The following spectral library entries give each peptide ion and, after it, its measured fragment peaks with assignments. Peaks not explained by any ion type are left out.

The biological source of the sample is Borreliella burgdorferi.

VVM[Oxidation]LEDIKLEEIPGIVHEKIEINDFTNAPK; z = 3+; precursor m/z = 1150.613
110.0714 / 24 (imm H)
129.1024 / 25 (y1-H2O)
147.1129 / 13 (y1)
171.1493 / 20 (a2)
199.1444 / 25 (b2)
226.1553 / 13 (y2-H2O)
233.1318 / 9 (int M[Oxidation]L-CO)
243.1339 / 9 (int LE)
244.1658 / 100 (y2)
261.1271 / 15 (int M[Oxidation]L)
267.1091 / 15 (int HE)
268.1656 / 14 (int IPG)
282.1819 / 10 (b3-CH4SO)
315.2032 / 18 (y3)
346.1801 / 67 (b3)
358.1615 / 11 (int LED)
367.2345 / 11 (int PGIV)
372.1772 / 9 (int LEE)
390.1700 / 11 (int M[Oxidation]LE)
395.2040 / 8 (int HEK)
429.2465 / 15 (y4)
459.2641 / 21 (b4)
505.1969 / 29 (int M[Oxidation]LED)
530.2946 / 16 (y5)
588.3071 / 17 (b5)
633.3372 / 12 (int PGIVHE)
639.3352 / 17 (b6-CH4SO)
677.3622 / 31 (y6)
703.3339 / 42 (b6)
752.4193 / 14 (b7-CH4SO)
816.4174 / 26 (b7)
828.4249 / 30 (y14²⁺)
877.9578 / 12 (y15²⁺)
880.5151 / 8 (b8-CH4SO)
906.4310 / 25 (y8)
993.5952 / 14 (b9-CH4SO)
1011.5358 / 57 (y18²⁺)
1012.0374 / 80 (y18²⁺ isotope)
1019.5140 / 30 (y9)
1057.5935 / 16 (b9)
1068.0760 / 11 (y19²⁺)
1068.5811 / 17 (y19²⁺ isotope)
1129.2838 / 22 (p-CH4SO³⁺)
1129.6138 / 74 (p-CH4SO³⁺ isotope)
1132.5951 / 16 (y20²⁺)
1144.9420 / 11 (p-NH3³⁺)
1148.5590 / 41 (y10)
1186.6412 / 10 (b10)
1187.6385 / 10 (b10 isotope)
1188.6255 / 9 (b10 2nd isotope)
1197.1240 / 26 (y21²⁺)
1251.6835 / 9 (b11-CH4SO)
1252.6752 / 13 (b11-CH4SO isotope)
1253.6627 / 27 (y22²⁺)
1254.1638 / 59 (y22²⁺ isotope)
1261.6409 / 45 (y11)
1309.1965 / 10 (y23-NH3²⁺)
1315.6810 / 22 (b11)
1317.7053 / 37 (y23²⁺)
1364.7639 / 19 (b12-CH4SO)
1374.2473 / 10 (y24²⁺)
1374.7490 / 27 (y24²⁺ isotope)
1389.7351 / 51 (y12)
1423.2583 / 8 (y25-NH3²⁺)
1428.7633 / 26 (b12)
1431.7621 / 18 (y25²⁺)
1518.7811 / 37 (y13)
1594.8308 / 8 (b28-H2O²⁺)
1655.8353 / 33 (y14)
1754.9055 / 9 (y15)
1794.9880 / 10 (b16)
ID confidence: high

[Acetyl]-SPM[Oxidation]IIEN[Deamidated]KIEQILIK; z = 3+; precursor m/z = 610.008
102.0551 / 22 (a1)
129.1023 / 33 (y1-H2O)
130.0863 / 10 (y1-NH3)
147.1129 / 25 (y1)
227.1028 / 5 (b2)
260.1972 / 26 (y2)
353.1832 / 8 (int IEQ-H2O)
355.2349 / 10 (int QIL)
371.1938 / 11 (int IEQ)
373.2817 / 22 (y3)
484.2772 / 11 (int IEQI)
486.3668 / 5 (y4)
543.2806 / 6 (b9²⁺)
614.4247 / 53 (y5)
725.4575 / 17 (y6-H2O)
729.3436 / 14 (b6)
743.4678 / 100 (y6)
1085.5525 / 7 (b9)
ID confidence: fairly high